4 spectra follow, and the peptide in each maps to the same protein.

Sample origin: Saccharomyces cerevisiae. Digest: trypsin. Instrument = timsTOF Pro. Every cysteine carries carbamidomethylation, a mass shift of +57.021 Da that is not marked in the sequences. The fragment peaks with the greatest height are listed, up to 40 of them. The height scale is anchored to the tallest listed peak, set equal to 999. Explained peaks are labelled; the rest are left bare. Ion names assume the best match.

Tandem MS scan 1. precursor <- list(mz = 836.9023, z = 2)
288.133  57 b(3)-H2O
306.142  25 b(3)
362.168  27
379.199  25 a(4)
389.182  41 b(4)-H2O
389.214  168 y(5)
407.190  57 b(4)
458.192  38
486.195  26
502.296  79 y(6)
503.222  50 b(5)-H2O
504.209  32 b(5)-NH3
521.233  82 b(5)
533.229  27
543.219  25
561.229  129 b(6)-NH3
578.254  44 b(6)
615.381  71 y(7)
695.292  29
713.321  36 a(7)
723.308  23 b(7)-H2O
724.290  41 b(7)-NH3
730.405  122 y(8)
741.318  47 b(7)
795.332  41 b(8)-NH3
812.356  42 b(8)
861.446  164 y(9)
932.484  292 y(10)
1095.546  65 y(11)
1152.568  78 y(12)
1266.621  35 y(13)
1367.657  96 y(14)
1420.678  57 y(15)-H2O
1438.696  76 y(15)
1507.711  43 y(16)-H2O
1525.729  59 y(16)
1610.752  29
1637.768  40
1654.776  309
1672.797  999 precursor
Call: FSATNGYAMDLIGGGAK
Estimated confidence: firm

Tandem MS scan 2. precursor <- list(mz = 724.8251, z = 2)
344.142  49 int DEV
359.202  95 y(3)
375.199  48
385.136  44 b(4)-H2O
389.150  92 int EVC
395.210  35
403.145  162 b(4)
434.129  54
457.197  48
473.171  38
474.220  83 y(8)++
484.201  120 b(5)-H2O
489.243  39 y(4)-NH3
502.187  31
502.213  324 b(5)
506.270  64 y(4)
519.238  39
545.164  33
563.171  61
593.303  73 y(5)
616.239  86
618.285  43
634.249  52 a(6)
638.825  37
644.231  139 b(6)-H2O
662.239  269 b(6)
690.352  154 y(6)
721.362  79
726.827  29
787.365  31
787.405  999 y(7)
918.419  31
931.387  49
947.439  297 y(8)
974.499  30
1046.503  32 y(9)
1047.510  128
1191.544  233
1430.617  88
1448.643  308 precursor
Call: GTDEVCPPSFPSR
Estimated confidence: firm

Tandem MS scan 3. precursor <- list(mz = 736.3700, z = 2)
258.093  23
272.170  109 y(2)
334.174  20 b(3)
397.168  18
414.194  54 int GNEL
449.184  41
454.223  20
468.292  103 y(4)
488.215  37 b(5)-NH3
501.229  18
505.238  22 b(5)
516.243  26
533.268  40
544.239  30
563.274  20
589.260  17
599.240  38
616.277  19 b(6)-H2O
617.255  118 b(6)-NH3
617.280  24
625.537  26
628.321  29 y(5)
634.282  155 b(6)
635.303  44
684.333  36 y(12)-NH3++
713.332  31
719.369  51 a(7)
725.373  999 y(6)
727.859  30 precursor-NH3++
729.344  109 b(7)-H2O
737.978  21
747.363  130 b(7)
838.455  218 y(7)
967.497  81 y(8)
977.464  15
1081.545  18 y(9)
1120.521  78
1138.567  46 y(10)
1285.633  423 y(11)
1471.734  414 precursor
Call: SVFGNELPCPVPR
Estimated confidence: firm

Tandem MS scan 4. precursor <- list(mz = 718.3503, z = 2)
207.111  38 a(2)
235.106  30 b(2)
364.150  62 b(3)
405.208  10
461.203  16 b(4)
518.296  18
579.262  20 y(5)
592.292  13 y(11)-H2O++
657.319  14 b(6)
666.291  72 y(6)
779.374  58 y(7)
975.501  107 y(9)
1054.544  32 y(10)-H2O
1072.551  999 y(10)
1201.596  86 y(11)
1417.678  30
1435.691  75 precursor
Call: SFEPPVLSDETSK
Estimated confidence: firm

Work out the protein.
NPC intracellular sterol transporter 1-related protein 1 (NCR1, Q12200).

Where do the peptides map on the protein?
SVFGNELPCPVPR (33-45), SFEPPVLSDETSK (46-58), FSATNGYAMDLIGGGAK (161-177), GTDEVCPPSFPSR (874-886).

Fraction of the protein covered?
5% (56 of 1170 residues).